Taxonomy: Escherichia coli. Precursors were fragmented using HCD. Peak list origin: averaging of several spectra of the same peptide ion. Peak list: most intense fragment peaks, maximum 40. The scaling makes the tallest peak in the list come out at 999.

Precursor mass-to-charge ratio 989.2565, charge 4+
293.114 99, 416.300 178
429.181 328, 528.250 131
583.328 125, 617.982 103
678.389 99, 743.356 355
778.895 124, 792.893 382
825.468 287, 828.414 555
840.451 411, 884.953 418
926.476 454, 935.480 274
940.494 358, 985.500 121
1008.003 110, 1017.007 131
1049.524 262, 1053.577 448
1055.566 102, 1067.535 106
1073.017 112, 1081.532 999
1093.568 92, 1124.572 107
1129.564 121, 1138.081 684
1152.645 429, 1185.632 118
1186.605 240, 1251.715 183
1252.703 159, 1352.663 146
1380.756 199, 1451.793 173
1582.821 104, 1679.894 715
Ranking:
1. RGVQTNMVYHGNQVALTYEIPMAEVVLDFFDRLK, 99%
Elemental formula: C178H277N47O51S2; Intensity explained: 89%; Bond coverage: 19 of 33; From protein: Elongation factor 4 (lepA, P60785); Location: 426-459; Protein's organism: Escherichia coli; Stretches of unproven order: R1-Y9, H10-Q13, F30-D31, R32-K34
Annotated peaks:
m/z 416.30: y3
m/z 678.39: y5
m/z 825.47: y6
m/z 940.49: y7
m/z 1053.58: y8
m/z 1152.65: y9
m/z 1251.72: y10
m/z 1380.76: y11
m/z 1451.79: y12
m/z 1582.82: y13
m/z 1679.89: y14
m/z 840.45: y14 2+
m/z 1093.57: y18 2+
m/z 1185.63: y20 2+
m/z 1049.52: b9
m/z 743.36: b13 2+
m/z 792.89: b14 2+
m/z 828.41: b15 2+
m/z 884.95: b16 2+
m/z 935.48: b17 2+
m/z 1017.01: b18 2+
m/z 1081.53: b19 2+
m/z 1138.08: b20 2+
m/z 926.48: b17-H2O 2+
m/z 1008.00: b18-H2O 2+
m/z 1073.02: b19-NH3 2+
m/z 1129.56: b20-NH3 2+
m/z 293.11: internal YE
m/z 429.18: internal PMAE
m/z 528.25: internal PMAEV
m/z 1252.70: y10 isotope